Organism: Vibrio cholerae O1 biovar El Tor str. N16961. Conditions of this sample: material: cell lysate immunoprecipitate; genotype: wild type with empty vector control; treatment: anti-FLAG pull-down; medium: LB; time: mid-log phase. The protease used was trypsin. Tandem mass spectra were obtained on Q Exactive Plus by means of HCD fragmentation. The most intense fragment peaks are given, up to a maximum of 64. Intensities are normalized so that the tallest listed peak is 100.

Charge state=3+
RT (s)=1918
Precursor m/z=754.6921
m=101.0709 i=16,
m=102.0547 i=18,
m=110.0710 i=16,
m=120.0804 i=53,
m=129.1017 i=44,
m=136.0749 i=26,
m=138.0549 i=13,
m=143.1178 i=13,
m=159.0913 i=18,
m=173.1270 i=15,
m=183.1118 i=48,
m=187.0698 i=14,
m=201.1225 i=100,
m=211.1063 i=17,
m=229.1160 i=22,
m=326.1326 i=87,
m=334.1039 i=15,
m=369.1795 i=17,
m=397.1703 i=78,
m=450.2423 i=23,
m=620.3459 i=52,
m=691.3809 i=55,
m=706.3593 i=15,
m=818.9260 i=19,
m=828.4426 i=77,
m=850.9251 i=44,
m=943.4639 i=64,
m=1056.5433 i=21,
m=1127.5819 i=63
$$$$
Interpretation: EVDAM[Oxidation]GGLM[Oxidation]AQAIDHAGIQFR
P(correct): 90%
Lower-ranked matches: none
Calculated monoisotopic mass: 2261.0569 Da
Mass error: -1.1 ppm
Matched intensity: 80%
Bond coverage: 9 of 20
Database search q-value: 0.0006
Source protein: tRNA uridine 5-carboxymethylaminomethyl modification enzyme MnmG (mnmG, Q9KNG4)
Residues: 62-82
Protein's organism: Vibrio cholerae
Measured neutral mass: 2261.054 Da
Fragment assignments: 450.24 y(3) +QFR, 620.35 y(5) +GI, 691.38 y(6) +A, 828.44 y(7) +H, 943.46 y(8) +D, 1056.54 y(9) +I, 1127.58 y(10) +A, 850.93 y(16)^2, 229.12 b(2) +EV, 818.93 y(16)-CH4SO^2, 211.11 b(2)-H2O, 326.13 b(3)-H2O, 397.17 b(4)-H2O, 102.05 a(1), 201.12 a(2), 187.07 int(DA), 334.10 int(DAM[Oxidation]), 101.07 Q immonium, 110.07 H immonium, 120.08 F immonium